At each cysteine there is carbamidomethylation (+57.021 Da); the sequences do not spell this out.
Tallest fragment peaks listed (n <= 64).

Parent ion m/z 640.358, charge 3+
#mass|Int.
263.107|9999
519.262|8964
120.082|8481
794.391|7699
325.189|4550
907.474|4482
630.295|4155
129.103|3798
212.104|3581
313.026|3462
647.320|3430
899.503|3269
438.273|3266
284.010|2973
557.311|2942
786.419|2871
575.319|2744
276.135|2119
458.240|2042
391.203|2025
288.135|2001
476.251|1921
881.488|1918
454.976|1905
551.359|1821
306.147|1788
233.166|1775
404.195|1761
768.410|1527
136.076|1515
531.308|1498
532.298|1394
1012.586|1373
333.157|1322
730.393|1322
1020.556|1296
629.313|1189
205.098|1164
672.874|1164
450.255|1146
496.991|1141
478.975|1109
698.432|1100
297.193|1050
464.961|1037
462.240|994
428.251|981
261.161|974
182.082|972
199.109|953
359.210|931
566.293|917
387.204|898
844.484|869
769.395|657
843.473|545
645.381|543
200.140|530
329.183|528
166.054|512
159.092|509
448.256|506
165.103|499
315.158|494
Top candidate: FGTVAVPNILLFQGAKPM(+15.99)
How sure: 99%
Could also be: none close
Mods: oxidation on M18
Molecular formula: C90H143N21O23S
Monoisotopic mass: 1918.0386 Da
Share of listed intensity explained: 78%
Source protein: Thioredoxin domain-containing protein 15 (TXNDC15, Q96J42)
Organism: Homo sapiens
Order not fixed by the main ion series: F1-G2, V4-A5, P7-N8
Fragment annotation:
  120.08 immonium F
  166.05 y1
  199.11 y2-CH4SO
  200.14 int AK
  205.10 b2
  212.10 int PN
  233.17 int LF-CO
  261.16 int LF
  263.11 y2
  276.14 int FQ
  288.14 b3-H2O
  297.19 int AKP
  306.15 b3
  325.19 int PNI
  329.18 int GTVA
  333.16 int FQG
  387.20 b4-H2O
  391.20 y3
  404.20 int FQGA
  438.27 int PNIL
  448.26 a5
  458.24 b5-H2O
  462.24 y4
  476.25 b5
  519.26 y5
  551.36 int PNILL
  557.31 b6-H2O
  575.32 b6
  630.30 y6-NH3
  647.32 y6
  672.87 y12++
  730.39 y7-CH4SO
  768.41 b8-H2O
  769.40 b8-NH3
  786.42 b8
  794.39 y7
  843.47 y8-CH4SO
  881.49 b9-H2O
  899.50 b9
  907.47 y8
  1012.59 b10
  1020.56 y9

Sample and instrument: Sample source (organism): Homo sapiens. The fragments were produced by HCD.